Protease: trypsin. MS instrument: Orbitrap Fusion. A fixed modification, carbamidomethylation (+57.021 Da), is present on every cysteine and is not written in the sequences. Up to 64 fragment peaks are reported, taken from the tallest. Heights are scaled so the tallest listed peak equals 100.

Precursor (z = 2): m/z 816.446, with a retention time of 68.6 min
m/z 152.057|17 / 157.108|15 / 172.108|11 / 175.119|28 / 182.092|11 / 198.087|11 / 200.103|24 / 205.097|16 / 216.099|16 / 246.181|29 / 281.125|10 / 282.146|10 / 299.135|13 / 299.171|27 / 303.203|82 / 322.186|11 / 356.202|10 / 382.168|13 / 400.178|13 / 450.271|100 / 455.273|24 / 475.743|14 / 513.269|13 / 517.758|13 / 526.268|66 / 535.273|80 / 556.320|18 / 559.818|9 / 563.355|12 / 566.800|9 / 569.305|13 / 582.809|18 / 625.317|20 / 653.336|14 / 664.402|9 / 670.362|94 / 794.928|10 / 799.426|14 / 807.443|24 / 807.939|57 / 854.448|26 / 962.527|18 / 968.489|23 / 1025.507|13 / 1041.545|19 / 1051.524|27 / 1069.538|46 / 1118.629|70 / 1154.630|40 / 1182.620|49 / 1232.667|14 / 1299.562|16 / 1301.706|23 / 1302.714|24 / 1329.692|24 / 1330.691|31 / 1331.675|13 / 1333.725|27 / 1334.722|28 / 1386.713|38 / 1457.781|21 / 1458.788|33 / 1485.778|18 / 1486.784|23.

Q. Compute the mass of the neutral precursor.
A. Using (m/z − 1.00728) × 2, the mass is 1630.877 Da.

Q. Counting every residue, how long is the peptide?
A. A total of 15 residues.

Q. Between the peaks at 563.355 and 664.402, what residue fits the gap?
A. The difference is 101.047, which corresponds to threonine (T), residue mass 101.048.

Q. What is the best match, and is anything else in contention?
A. RQAVTNPSNTIFGVK (prob. 99%)

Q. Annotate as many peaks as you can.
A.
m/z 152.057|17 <?> / 157.108|15 <?> / 172.108|11 <int QA-CO> / 175.119|28 <?> / 182.092|11 <?> / 198.087|11 <int TN-H2O> / 200.103|24 <int QA> / 205.097|16 <int FG> / 216.099|16 <int TN> / 246.181|29 <y2> / 281.125|10 <int NPS-H2O> / 282.146|10 <?> / 299.135|13 <int NPS> / 299.171|27 <int QAV> / 303.203|82 <y3> / 322.186|11 <?> / 356.202|10 <b3> / 382.168|13 <?> / 400.178|13 <?> / 450.271|100 <y4> / 455.273|24 <b4> / 475.743|14 <b9-H2O++> / 513.269|13 <int PSNTI> / 517.758|13 <?> / 526.268|66 <b10-H2O++> / 535.273|80 <b10++> / 556.320|18 <b5> / 559.818|9 <?> / 563.355|12 <y5> / 566.800|9 <?> / 569.305|13 <?> / 582.809|18 <b11-H2O++> / 625.317|20 <?> / 653.336|14 <b6-NH3> / 664.402|9 <y6> / 670.362|94 <b6> / 794.928|10 <?> / 799.426|14 <?> / 807.443|24 <precursor-H2O++> / 807.939|57 <precursor-NH3++> / 854.448|26 <b8> / 962.527|18 <y9> / 968.489|23 <b9> / 1025.507|13 <?> / 1041.545|19 <a10> / 1051.524|27 <b10-H2O> / 1069.538|46 <b10> / 1118.629|70 <?> / 1154.630|40 <a11> / 1182.620|49 <b11> / 1232.667|14 <?> / 1299.562|16 <?> / 1301.706|23 <?> / 1302.714|24 <?> / 1329.692|24 <b12> / 1330.691|31 <y13-NH3> / 1331.675|13 <?> / 1333.725|27 <?> / 1334.722|28 <?> / 1386.713|38 <b13> / 1457.781|21 <y14-H2O> / 1458.788|33 <y14-H2O iso1> / 1485.778|18 <b14> / 1486.784|23 <b14 iso1>.

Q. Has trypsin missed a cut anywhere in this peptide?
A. 1 in total, after R1.

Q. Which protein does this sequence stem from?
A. Chaperone protein DnaK (dnaK, Q5LWJ6, Ruegeria pomeroyi), residues 55 to 69.